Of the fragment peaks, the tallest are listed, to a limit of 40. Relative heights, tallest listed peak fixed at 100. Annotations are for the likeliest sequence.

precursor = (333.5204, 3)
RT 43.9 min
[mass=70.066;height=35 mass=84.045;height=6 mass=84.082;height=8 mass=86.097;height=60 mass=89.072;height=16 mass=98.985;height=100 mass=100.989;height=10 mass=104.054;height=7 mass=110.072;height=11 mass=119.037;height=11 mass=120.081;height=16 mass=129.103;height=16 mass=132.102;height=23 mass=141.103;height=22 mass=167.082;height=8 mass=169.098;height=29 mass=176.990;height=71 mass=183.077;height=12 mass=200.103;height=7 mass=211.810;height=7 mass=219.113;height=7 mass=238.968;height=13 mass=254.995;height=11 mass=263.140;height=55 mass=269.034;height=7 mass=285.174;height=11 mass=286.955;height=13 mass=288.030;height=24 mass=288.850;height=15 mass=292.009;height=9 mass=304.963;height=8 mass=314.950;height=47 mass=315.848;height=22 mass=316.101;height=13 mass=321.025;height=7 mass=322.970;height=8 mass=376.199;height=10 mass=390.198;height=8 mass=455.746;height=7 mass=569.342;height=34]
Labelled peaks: 86.10 immonium L/I; 132.10 y1; 183.08 b2-NH3; 110.07 immonium H; 84.08 immonium K-NH3; 200.10 b2; 455.75 y8-NH3++; 104.05 immonium M; 84.05 immonium Q-NH3
Call: AQMGHTKIL (80%) / other (20%)

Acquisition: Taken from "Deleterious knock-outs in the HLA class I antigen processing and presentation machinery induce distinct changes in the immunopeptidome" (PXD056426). The sample originates from Homo sapiens. Recorded for this sample: strain: HAP1; material: cultured cells; extract: HLA class I immunopeptides (W6/32 immunoprecipitation). Note that the peptides were measured with no protease digestion. Note that the data were acquired on Q Exactive HF with HCD fragmentation.